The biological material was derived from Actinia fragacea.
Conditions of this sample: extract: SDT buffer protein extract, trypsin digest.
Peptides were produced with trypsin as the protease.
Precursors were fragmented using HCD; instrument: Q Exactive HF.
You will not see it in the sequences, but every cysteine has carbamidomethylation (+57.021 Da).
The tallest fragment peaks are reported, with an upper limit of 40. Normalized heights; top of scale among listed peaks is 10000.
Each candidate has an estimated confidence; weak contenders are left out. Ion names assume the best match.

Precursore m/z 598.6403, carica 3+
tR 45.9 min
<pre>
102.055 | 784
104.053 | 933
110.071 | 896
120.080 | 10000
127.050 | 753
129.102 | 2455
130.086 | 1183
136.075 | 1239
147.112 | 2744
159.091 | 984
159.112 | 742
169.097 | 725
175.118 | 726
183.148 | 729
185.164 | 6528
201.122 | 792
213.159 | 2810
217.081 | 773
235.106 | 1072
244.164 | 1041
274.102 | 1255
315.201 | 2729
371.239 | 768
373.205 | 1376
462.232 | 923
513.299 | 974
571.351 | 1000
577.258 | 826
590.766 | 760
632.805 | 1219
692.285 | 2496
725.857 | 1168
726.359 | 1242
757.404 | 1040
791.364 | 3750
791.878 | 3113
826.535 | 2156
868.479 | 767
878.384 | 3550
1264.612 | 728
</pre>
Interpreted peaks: 147.112 (y_1 +K), 315.201 (y_3 +PA), 513.299 (y_5 +PT), 1264.612 (y_14), 632.805 (y_14^2), 725.857 (y_16^2 +SV), 213.159 (b_2 +VI), 129.102 (y_1-H2O), 130.086 (y_1-NH3), 201.122 (y_2-NH3), 185.164 (a_2), 104.053 (imm M), 726.359 (y_16^2+i)
Hits:
1. VIMSVGGATGDGTLPTPAK + a sodium ion in place of a proton (+21.982 Da) (site open) (uncertain, 40%)
2. other (uncertain, 60%)
Observed mass: 1792.899 Da